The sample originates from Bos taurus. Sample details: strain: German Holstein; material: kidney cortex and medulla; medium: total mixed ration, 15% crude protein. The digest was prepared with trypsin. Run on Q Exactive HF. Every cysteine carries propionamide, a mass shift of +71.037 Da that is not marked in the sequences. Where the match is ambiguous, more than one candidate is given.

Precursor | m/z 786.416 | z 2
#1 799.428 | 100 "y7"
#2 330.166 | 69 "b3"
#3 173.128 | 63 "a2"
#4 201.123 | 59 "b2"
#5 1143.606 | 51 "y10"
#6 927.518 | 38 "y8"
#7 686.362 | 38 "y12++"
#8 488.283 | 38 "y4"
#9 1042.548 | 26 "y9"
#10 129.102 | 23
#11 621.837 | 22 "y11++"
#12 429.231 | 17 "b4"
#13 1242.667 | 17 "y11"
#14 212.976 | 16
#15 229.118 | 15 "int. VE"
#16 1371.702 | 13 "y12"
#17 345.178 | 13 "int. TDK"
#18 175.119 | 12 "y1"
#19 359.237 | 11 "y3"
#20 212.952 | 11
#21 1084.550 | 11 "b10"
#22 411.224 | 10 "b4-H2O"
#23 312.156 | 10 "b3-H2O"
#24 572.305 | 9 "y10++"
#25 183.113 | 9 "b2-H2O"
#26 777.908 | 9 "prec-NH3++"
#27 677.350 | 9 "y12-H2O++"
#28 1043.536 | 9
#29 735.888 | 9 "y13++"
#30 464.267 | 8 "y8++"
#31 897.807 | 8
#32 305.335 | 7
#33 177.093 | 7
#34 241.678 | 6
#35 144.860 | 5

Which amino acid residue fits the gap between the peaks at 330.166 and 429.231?
Delta = 99.065; match: valine (V) (residue mass 99.068).

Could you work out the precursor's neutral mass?
The m/z less the proton mass (1.00728), all multiplied by 2, is 1570.817 Da.

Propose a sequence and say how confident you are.
TVEVTDKPVDEALR
Match probability: 0.99